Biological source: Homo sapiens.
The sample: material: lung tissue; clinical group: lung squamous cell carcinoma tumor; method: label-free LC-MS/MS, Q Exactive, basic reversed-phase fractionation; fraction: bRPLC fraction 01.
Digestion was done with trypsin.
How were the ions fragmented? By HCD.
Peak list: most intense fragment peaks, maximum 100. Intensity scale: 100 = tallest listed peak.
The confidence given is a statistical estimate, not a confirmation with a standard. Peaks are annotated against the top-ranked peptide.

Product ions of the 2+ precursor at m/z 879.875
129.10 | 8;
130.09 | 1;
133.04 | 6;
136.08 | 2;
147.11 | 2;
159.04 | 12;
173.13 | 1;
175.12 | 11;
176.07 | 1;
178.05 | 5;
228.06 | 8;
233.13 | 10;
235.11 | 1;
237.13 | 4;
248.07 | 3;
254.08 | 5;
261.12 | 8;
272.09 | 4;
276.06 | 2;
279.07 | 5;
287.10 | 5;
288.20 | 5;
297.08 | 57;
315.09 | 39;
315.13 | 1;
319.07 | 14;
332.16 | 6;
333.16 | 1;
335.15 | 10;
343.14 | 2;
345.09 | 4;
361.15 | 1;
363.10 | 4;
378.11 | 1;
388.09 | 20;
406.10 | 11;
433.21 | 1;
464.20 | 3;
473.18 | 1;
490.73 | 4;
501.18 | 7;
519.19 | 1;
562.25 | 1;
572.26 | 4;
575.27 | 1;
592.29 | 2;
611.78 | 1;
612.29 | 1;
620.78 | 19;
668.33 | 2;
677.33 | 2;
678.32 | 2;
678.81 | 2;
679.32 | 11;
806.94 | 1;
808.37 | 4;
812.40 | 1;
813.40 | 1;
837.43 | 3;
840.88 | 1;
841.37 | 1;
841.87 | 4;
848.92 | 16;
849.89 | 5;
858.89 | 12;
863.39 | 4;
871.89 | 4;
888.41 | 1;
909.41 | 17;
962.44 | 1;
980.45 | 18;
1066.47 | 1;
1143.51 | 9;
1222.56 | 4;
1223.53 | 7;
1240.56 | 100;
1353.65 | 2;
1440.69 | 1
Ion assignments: y1 (175.12) | y2 (335.15) | y3 (464.20) | y4 (592.29) | y5 (679.32) | y6 (808.37) | y7 (909.41) | y8 (980.45) | y8(2+) (490.73) | y9 (1143.51) | y9(2+) (572.26) | y10 (1240.56) | y10(2+) (620.78) | y11 (1353.65) | y11(2+) (677.33) | y12 (1440.69) | b1 (159.04) | b2 (319.07) | b3 (406.10) | b4 (519.19) | y4-NH3 (575.27) | y8-H2O (962.44) | y10-H2O (1222.56) | y10-NH3 (1223.53) | y10-H2O(2+) (611.78) | y11-H2O(2+) (668.33) | b3-H2O (388.09) | b4-H2O (501.18) | a3 (378.11) | internal PY-CO (233.13) | internal YA (235.11) | internal C(+57.02)S (248.07) | internal PY (261.12) | internal PYA (332.16) | internal C(+57.02)SL-H2O (343.14) | internal C(+57.02)SL (361.15) | internal PYAT (433.21) | internal PYATE (562.25) | immonium C(cam) (133.04) | immonium Y (136.08) | y10-H2O(2+) 13C (612.29)
Peptide call: (+43.01)-DC(+57.02)SLPYATESKEC(+57.02)R (confidence 99%)
Chemical formula: C70H111N21O28S2; Theoretical neutral mass: 1757.7349 Da; Matched intensity: 61%; Bonds covered: 13 of 13; Source protein: Fibulin-1 (FBLN1, P23142); Residues: 49-62; Organism: Homo sapiens; Neutral mass: 1757.735 Da; Stretches of unproven order: none